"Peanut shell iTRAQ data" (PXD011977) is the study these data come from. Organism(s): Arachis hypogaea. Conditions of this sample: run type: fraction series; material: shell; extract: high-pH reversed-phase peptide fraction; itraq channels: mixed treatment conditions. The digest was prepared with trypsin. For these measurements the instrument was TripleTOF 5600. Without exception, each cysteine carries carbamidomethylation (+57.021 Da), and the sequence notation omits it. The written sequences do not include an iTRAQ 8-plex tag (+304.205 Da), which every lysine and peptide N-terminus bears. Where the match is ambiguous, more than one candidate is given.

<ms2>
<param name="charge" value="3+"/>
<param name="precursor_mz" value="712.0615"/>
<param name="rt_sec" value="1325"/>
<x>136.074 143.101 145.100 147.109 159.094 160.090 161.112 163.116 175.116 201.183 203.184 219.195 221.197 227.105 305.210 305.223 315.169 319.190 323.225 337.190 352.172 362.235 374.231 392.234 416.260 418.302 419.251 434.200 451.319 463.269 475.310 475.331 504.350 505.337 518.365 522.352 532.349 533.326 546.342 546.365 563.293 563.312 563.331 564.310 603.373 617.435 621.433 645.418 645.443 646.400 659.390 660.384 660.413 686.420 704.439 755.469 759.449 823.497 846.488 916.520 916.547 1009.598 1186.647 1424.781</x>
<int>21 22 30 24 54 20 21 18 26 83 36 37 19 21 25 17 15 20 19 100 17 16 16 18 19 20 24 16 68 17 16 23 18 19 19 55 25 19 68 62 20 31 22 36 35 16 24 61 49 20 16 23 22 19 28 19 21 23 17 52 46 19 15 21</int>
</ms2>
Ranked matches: {"GGLATPM[Oxidation]GGGVSSLNVQLR": "90%"}
PTMs: oxidation on M7; Chemical formula: C83[13C]7H156N27[15N]O29S; Calculated mass: 2133.1519 Da; Precursor error: +5.0 ppm; Share of listed intensity explained: 15%; Species: Arachis hypogaea; Order taken from the database: T5-M7, G8-V11, S12-V16, Q17-L18
Labelled peaks: y1 (175.116), y3 (416.260), y8 (916.520), y12 (1186.647), b1 (362.235), b2 (419.251), b3 (532.349), b4 (603.373), b5-H2O (686.420), a3 (504.350), tag ion (305.210)